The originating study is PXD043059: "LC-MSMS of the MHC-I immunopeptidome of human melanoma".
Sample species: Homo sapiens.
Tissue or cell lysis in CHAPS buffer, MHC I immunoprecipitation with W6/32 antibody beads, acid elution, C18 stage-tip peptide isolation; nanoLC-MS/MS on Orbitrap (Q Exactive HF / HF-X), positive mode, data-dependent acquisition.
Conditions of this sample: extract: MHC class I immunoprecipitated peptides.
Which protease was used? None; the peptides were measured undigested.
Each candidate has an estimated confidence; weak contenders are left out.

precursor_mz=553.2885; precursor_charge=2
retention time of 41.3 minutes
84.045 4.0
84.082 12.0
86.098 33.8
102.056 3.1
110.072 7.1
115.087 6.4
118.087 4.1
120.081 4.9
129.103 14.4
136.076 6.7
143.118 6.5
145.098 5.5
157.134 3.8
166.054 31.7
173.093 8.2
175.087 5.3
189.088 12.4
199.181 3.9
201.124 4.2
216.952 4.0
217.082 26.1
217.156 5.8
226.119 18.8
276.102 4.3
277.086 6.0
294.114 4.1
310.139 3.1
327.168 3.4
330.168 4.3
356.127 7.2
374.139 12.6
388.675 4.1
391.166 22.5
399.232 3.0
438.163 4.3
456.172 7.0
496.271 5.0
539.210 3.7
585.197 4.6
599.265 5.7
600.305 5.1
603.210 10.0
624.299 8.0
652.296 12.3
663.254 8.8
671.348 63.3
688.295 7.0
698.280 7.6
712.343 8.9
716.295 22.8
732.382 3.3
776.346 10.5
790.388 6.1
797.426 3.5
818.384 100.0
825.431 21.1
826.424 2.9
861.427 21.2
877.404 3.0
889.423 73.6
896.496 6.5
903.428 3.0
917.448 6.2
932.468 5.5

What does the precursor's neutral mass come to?
1104.562 Da [(m/z − 1.00728) × 2].

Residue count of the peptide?
Its length is 11 residues.

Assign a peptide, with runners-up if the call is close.
REISGGAM(ox)AVV
P(correct): 99%
Lower-ranked matches: nothing close

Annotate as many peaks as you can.
118.09 (y1), 217.16 (y2), 399.23 (b3), 600.31 (b6), 671.35 (b7), 818.38 (b8), 889.42 (b9), 327.17 (b7-H2O²⁺), 790.39 (a8), 861.43 (a9), 276.10 (int(GAM(ox))), 330.17 (int(EIS)), 84.05 (imm. E-H2O), 86.10 (imm. L/I), 102.06 (imm. E)

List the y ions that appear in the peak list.
y1 and y2.

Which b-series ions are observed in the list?
b3, b6, b7, b8 and b9.

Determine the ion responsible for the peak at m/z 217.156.
What appears at m/z 217.156 is y2, namely the last 2 residues (VV), charge 1+.

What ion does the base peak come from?
m/z 818.384 represents b8, namely the first 8 residues (REISGGAM), charge 1+.